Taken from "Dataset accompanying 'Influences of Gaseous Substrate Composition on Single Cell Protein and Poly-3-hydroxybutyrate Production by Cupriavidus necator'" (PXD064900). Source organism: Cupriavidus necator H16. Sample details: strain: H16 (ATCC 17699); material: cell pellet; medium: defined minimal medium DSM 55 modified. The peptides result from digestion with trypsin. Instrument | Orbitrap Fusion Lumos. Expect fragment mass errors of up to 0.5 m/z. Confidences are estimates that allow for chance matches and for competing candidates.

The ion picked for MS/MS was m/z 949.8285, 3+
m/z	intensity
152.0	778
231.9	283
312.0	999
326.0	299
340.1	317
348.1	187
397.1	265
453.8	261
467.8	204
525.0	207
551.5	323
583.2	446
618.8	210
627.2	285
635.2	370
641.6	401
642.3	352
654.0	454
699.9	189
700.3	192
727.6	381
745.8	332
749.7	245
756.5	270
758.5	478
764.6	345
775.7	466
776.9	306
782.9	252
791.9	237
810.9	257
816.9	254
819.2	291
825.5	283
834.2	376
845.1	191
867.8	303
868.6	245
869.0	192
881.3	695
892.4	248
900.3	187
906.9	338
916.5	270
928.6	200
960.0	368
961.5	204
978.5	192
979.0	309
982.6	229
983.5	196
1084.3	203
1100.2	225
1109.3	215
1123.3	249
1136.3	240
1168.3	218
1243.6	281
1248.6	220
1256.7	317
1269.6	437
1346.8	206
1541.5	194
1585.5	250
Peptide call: VSKPTTTSKEIAQVGAISANSDTSIGER 90%
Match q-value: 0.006; Source protein: Chaperonin GroEL (groEL, Q0KDR7); Taxon: Cupriavidus necator; Observed mass: 2846.464 Da
Matched peaks:
745.8,y22(3+)
764.6,b15(2+)
900.3,b18(2+)
961.5,y9-NH3
978.5,y9
1136.3,y11
1168.3,y23(2+)
1243.6,b12